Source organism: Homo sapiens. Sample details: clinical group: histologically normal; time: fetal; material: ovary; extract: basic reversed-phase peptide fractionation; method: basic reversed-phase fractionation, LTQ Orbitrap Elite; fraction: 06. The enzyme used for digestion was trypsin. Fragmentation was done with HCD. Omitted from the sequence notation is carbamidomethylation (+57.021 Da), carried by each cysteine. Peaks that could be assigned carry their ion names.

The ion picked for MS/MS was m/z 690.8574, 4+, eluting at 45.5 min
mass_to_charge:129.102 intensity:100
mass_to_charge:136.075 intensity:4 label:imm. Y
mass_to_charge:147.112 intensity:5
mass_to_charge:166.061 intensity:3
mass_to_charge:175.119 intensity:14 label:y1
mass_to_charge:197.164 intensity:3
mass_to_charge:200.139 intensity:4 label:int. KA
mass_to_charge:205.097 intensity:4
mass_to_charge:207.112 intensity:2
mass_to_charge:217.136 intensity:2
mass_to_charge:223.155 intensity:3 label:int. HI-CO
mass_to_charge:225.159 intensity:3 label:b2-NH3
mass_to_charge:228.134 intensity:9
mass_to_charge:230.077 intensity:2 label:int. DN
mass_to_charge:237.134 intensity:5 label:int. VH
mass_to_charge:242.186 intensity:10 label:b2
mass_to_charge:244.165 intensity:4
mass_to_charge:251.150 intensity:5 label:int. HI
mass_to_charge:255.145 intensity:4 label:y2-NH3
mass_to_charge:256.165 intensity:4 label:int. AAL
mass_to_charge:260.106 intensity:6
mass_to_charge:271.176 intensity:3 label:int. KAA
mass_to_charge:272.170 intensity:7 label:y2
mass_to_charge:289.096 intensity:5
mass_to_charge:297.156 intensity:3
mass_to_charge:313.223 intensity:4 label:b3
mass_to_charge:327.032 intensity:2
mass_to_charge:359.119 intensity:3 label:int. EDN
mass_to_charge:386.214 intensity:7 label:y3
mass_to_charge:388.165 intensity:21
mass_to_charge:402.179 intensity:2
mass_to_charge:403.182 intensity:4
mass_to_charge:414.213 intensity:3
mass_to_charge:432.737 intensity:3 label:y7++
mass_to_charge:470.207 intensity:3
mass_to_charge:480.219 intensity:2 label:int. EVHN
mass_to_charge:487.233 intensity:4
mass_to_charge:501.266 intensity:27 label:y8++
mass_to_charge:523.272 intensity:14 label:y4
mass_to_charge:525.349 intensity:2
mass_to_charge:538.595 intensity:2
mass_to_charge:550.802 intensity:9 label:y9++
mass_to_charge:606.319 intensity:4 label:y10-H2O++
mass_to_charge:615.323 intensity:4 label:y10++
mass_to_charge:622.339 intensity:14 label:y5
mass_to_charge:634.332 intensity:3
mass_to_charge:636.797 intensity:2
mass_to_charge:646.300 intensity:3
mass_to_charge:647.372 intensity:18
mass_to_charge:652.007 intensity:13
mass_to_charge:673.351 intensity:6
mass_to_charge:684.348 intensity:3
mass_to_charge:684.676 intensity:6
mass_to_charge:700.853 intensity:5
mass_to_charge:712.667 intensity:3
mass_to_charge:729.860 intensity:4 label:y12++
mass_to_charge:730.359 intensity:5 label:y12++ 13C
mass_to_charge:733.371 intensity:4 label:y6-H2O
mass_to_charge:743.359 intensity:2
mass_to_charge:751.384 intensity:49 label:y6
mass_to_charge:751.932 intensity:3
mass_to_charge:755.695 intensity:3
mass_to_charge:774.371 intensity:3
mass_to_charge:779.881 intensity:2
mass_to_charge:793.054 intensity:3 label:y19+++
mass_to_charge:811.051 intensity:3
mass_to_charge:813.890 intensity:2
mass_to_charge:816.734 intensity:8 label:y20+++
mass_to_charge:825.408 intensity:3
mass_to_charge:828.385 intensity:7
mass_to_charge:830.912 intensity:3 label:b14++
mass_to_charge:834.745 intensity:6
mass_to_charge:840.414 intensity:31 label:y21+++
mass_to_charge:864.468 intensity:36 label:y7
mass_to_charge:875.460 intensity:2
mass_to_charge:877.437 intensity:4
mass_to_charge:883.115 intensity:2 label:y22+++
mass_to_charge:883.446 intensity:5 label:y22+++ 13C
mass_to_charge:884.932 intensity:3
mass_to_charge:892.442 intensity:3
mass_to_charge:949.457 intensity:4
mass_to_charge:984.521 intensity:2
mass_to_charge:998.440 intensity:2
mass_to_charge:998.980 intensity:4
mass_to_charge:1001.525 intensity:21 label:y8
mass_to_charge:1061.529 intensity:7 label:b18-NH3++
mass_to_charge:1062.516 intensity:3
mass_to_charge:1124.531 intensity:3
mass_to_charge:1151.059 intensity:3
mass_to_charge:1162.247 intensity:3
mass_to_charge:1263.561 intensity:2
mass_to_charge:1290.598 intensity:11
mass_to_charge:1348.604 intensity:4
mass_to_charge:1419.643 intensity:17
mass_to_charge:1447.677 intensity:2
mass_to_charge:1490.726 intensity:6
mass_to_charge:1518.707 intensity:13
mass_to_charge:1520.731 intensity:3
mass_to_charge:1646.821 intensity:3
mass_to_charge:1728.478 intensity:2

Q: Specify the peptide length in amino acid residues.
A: The peptide has 23 residues.

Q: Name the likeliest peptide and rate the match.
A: LKAALIREYEDNDEVHIEVHNPR (0.99)

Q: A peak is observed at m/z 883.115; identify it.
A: m/z 883.115 is y22+++: the last 22 residues (KAALIREYEDNDEVHIEVHNPR), charge 3+.

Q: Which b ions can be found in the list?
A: b2, b3 and b14.